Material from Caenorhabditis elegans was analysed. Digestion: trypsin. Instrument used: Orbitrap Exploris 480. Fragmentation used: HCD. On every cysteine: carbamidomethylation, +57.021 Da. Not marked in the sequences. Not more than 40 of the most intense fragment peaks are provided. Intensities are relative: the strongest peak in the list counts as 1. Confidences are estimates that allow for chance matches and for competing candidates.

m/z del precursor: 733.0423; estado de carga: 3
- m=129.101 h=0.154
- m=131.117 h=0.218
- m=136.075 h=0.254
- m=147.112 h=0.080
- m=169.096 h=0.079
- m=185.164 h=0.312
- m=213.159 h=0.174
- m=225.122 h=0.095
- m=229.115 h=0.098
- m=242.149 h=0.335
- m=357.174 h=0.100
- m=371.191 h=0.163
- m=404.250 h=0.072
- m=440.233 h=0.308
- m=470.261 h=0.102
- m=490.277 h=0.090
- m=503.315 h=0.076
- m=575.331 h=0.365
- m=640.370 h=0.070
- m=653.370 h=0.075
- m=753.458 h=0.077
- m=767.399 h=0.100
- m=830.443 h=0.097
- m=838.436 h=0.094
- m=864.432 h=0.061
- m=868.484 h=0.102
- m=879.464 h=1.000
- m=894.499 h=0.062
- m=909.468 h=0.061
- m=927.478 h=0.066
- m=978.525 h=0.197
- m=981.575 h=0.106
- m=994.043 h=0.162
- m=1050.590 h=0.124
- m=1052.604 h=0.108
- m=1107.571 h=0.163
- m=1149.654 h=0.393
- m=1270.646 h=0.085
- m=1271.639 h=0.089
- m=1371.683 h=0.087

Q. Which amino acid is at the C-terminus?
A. Residue: lysine (K).

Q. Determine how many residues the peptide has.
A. Its length is 18 residues.

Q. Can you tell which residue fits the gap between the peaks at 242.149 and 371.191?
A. It works out to 129.042, which fits glutamate (E) (residue mass 129.043).

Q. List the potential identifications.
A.
* LQEVIDQTYEVPELQQHK, 0.99

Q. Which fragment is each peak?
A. 879.46 y7, 242.15 b2, 185.16 int VI-CO, 440.23 y7^2, 136.08 Imm-Y, 978.53 y8, 213.16 int VI, 371.19 b3, 1107.57 y9, 129.10 y1-H2O, 470.26 b4, 357.17 int QEV, 229.12 int EV, 225.12 b2-NH3, 1271.64 y10 isotope, 1371.68 y11, 1270.65 y10, 147.11 y1, 653.37 y5, 927.48 b8, 909.47 b8-H2O, 864.43 y14^2

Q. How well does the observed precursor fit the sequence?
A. The calculated m/z equals 733.0427; accordingly, the error equals -0.5 ppm.